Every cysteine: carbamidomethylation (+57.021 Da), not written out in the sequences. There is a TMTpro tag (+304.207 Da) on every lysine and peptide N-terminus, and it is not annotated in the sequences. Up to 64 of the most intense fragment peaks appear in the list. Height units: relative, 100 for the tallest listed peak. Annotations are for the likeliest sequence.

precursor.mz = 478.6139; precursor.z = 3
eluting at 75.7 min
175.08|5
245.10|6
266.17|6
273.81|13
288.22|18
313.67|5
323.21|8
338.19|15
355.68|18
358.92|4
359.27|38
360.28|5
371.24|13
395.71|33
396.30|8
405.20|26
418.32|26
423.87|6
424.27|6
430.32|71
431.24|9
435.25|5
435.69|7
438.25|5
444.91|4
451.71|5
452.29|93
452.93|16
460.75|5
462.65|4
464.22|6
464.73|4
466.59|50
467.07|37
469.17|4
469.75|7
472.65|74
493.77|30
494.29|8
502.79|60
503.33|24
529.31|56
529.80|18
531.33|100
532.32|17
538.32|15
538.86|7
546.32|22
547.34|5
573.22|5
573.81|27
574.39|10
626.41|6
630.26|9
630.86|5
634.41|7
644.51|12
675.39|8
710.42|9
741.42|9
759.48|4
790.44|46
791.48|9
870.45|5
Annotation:
175.08: y1
288.22: y2
359.27: y3
430.32: y4
531.33: y5
266.17: y5 2+
644.51: y6
759.48: y7
444.91: y8 2+
418.32: b1
546.32: b2
273.81: b2 2+
675.39: b3
338.19: b3 2+
790.44: b4
395.71: b4 2+
452.29: b5 2+
502.79: b6 2+
538.32: b7 2+
573.81: b8 2+
630.26: b9 2+
626.41: y6-H2O
741.42: y7-H2O
371.24: y7-H2O 2+
870.45: y8-H2O
493.77: b6-H2O 2+
529.31: b7-H2O 2+ or b2-NH3
472.65: parent-H2O 3+
360.28: y3 13C
431.24: y4 13C
532.32: y5 13C
547.34: b2 13C
791.48: b4 13C
Call: LQEDLTAAIR, high, 99%
Modified residues: only the fixed ones; Molecular formula: C56[13C]7H109N15[15N]2O20; Precursor error: -0.8 ppm; Explained intensity: 72%; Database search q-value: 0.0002; Organism: Streptomyces formicae; Order taken from the database: none

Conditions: Species sampled: Streptomyces formicae. Sample conditions: material: whole-cell biomass; medium: SFM agar; time: 5 days growth. Protease for the digest: trypsin. Tandem mass spectra were obtained on Orbitrap Eclipse by means of CID fragmentation. Fragment tolerance: 0.5 m/z.